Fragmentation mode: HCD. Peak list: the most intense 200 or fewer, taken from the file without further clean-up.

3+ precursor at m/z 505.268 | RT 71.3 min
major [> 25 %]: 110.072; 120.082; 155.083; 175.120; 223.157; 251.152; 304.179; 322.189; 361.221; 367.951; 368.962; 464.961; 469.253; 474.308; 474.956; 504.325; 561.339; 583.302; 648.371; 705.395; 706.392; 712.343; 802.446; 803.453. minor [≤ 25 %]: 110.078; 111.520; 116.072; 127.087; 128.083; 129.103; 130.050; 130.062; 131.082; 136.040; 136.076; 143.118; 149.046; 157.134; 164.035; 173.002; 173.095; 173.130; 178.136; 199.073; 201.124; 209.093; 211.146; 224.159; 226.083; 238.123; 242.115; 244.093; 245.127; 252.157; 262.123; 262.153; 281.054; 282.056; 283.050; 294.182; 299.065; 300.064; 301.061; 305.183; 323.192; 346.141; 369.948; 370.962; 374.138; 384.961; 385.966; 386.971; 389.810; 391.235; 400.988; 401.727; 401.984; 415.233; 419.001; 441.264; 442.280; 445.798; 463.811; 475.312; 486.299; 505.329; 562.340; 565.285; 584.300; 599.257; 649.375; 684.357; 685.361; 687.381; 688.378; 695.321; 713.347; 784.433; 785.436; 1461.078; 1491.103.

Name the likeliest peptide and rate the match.
HIAFNEPGSSLVSR
Estimated probability: 0.99

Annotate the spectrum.
110.072 Imm-H, 120.082 Imm-F, 127.087 int(PG-CO), 155.083 int(PG), 173.130 int(SL-CO), 175.120 y_1, 201.124 int(SL), 223.157 a_2, 224.159 a_2 M+1, 226.083 int(NE-H2O), 242.115 int(PGS), 244.093 int(NE), 245.127 y_2-NH3, 251.152 b_2, 252.157 b_2 M+1, 262.153 y_2, 304.179 b_3-H2O, 305.183 b_3-H2O M+1, 322.189 b_3, 323.192 b_3 M+1, 361.221 y_3, 401.727 y_8++, 474.308 y_4, 475.312 y_4 M+1, 561.339 y_5, 562.340 y_5 M+1, 583.302 b_5, 584.300 b_5 M+1, 648.371 y_6, 649.375 y_6 M+1, 687.381 y_7-H2O, 695.321 b_6-NH3, 705.395 y_7, 706.392 y_7 M+1, 712.343 b_6, 713.347 b_6 M+1, 784.433 y_8-H2O, 785.436 y_8-H2O M+1, 802.446 y_8, 803.453 y_8 M+1

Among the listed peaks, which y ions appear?
y1, y2, y3, y4, y5, y6, y7 and y8.